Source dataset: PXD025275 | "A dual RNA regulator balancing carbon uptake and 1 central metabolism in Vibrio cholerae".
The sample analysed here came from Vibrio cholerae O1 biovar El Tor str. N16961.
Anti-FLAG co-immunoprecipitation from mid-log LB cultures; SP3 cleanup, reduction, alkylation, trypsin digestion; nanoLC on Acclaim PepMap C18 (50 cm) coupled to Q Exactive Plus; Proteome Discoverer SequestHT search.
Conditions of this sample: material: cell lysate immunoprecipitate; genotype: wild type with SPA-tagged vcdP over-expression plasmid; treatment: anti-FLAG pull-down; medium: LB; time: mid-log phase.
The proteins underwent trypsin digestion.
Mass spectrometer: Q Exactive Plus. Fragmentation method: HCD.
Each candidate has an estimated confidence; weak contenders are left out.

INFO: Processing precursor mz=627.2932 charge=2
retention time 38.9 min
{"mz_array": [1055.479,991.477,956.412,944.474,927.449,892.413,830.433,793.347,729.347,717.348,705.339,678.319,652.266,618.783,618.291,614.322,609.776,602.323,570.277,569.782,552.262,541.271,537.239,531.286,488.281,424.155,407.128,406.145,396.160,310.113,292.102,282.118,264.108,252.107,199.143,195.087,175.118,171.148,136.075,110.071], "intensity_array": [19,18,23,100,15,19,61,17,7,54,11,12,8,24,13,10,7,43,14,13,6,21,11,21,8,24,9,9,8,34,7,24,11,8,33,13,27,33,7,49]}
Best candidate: N(+0.98)GHNLDNALER
Conf.: almost certain, 99%
Mods: deamidation on N1
Chemical formula: C50H80N18O20
Precursor mass error: -6.2 ppm
Source protein: Energy-dependent translational throttle protein EttA (ettA, Q9KU31)
Protein positions: 136-146
Precursor neutral mass: 1252.572 Da
Peak identities:
  110.071 immonium H
  175.118 y1
  195.087 internal GH
  252.107 internal HN
  282.118 a3
  292.102 b3-H2O
  310.113 b3
  396.160 a4
  406.145 b4-H2O
  407.128 b4-NH3
  424.155 b4
  488.281 y4
  537.239 b5
  541.271 y9 2+
  569.782 y10 2+
  602.323 y5
  618.291 prec-H2O 2+
  618.783 prec-NH3 2+
  652.266 b6
  717.348 y6
  830.433 y7
  927.449 y8-NH3
  944.474 y8